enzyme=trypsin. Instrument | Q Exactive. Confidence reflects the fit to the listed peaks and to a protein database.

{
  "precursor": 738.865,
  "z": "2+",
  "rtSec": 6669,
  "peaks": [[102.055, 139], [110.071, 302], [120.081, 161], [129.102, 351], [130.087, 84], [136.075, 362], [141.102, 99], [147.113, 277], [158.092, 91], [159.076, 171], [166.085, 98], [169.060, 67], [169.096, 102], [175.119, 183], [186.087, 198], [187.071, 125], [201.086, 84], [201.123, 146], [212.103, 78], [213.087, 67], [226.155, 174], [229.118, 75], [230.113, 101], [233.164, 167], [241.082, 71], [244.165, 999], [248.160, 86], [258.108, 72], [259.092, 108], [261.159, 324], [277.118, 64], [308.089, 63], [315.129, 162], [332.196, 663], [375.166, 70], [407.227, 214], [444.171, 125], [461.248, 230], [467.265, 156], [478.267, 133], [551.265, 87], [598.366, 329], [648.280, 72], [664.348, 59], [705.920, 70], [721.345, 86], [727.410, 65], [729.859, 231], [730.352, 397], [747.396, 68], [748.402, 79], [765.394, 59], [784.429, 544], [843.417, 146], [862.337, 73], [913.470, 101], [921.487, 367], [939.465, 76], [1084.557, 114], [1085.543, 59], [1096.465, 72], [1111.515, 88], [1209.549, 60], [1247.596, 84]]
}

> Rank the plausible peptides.
QTYYHGEPINVR - 99%

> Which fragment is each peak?
102.055 → imm(E)
110.071 → imm(H)
136.075 → imm(Y)
158.092 → y1-NH3
175.119 → y1
212.103 → b2-H2O
213.087 → b2-NH3
230.113 → b2
375.166 → b3-H2O
461.248 → y8²⁺
598.366 → y5
727.410 → y6
729.859 → prec-H2O²⁺
730.352 → prec-NH3²⁺
784.429 → y7
862.337 → b7-NH3
921.487 → y8
1084.557 → y9

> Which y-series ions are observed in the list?
y1, y5, y6, y7, y8 and y9.

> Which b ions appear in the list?
b2.